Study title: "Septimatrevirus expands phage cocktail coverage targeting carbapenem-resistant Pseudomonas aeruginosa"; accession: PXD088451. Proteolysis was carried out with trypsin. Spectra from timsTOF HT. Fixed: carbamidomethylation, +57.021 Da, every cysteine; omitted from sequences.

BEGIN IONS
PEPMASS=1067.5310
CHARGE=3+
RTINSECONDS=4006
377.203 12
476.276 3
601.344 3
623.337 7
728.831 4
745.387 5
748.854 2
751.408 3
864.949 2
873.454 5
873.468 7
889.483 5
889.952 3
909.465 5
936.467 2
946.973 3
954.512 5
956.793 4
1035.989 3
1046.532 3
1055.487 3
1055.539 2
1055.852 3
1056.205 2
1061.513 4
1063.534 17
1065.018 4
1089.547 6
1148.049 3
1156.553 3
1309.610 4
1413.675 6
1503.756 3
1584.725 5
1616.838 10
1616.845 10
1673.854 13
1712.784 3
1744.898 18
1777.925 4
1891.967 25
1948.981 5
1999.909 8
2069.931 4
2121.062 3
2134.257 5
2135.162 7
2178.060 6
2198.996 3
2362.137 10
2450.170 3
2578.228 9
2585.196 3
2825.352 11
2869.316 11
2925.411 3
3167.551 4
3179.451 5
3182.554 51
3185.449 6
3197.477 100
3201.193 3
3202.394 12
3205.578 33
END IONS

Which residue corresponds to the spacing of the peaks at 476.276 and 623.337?
Observed 147.061, residue mass 147.068, matched to phenylalanine (F).

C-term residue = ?
Lysine (K)

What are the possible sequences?
GAIPHQTAILQAGTEQGAFGDNNASQFVTEK
Estimated probability: 99%

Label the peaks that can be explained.
377.203 -> y3, 476.276 -> y4, 601.344 -> b12++, 623.337 -> y5, 728.831 -> y13++, 751.408 -> y6, 889.483 -> b9, 909.465 -> y8, 1035.989 -> y20++, 1061.513 -> p-H2O+++, 1089.547 -> b22++, 1148.049 -> y22-NH3++, 1156.553 -> y22++, 1309.610 -> y12, 1584.725 -> y15, 1616.838 -> b16, 1673.854 -> b17, 1712.784 -> y16, 1744.898 -> b18, 1891.967 -> b19, 1948.981 -> b20, 1999.909 -> y19, 2178.060 -> b22, 2198.996 -> y21, 2450.170 -> b25, 2578.228 -> b26, 2925.411 -> b29